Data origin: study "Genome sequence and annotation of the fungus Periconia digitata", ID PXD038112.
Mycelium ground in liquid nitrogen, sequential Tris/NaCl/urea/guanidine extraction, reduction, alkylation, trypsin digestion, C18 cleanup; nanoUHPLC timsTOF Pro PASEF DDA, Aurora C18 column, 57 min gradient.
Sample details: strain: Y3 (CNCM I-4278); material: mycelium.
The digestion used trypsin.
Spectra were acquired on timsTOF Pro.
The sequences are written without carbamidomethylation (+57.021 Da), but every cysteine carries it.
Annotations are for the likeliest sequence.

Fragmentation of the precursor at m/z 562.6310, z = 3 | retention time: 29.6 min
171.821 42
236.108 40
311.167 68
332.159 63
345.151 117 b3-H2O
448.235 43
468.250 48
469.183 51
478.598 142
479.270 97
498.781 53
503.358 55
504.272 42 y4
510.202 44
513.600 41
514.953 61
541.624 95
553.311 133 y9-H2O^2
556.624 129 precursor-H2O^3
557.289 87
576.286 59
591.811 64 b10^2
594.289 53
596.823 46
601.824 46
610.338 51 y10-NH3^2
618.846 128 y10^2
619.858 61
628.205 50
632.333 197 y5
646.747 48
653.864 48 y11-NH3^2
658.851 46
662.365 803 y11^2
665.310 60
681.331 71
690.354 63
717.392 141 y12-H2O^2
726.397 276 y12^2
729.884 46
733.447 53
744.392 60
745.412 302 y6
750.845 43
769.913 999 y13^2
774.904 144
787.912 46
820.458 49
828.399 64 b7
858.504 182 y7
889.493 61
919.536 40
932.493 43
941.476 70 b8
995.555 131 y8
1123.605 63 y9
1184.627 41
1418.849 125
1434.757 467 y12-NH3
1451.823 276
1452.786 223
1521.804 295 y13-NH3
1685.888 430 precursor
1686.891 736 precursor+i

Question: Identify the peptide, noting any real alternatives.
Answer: FSQSIQHLLQVTER (confident)

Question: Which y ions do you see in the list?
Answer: y4, y5, y6, y7, y8, y9, y10, y11, y12 and y13.

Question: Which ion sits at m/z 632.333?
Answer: Peak at m/z 632.333, assigned y5: the last 5 residues (QVTER), charge 1+.